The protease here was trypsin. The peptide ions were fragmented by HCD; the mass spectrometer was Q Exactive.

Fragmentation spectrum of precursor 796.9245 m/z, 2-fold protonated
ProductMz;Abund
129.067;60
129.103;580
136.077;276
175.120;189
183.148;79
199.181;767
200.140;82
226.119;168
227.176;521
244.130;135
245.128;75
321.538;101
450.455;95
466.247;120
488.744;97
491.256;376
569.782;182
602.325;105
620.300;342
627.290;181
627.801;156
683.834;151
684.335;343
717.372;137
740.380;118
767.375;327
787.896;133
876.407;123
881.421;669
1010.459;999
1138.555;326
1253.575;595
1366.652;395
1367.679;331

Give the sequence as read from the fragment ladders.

The precursor appears at m/z 796.9245 with charge 2+; its neutral mass is 1591.834 Da.

The y series is read from the C-terminus and starts from water plus a proton (19.018):
y1 175.120: +156.102 = R
y ion 491.256: +316.136 = residues left unassigned
y ion 620.300: +129.044 = E
y ion 767.375: +147.075 = F
y ion 881.421: +114.046 = N
y ion 1010.459: +129.038 = E
y ion 1138.555: +128.096 = K
y ion 1253.575: +115.020 = D
y ion 1366.652: +113.077 = L/I
From the end of the y ladder to the whole peptide (MH+): 226.19 = residues left unassigned

These singly charged ions give only part of the sequence: <226.19>LDKENFE<316.136>R. L stands for leucine or isoleucine, which have the same mass.

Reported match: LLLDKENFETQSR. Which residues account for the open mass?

LL weighs 226.168, for the gap of 226.19.
TQS weighs 316.138, for the gap of 316.136.
Calculated mass 1591.821 Da; observed 1591.834 Da.

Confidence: 99%
Fragment annotation: 175.120: y1, 199.181: a2, 227.176: b2, 244.130: int DK, 245.128: y2-NH3, 491.256: y4, 569.782: y9++, 602.325: b10++, 620.300: y5, 627.290: y10++, 683.834: y11++, 740.380: y12++, 767.375: y6, 881.421: y7, 1010.459: y8, 1138.555: y9, 1253.575: y10, 1366.652: y11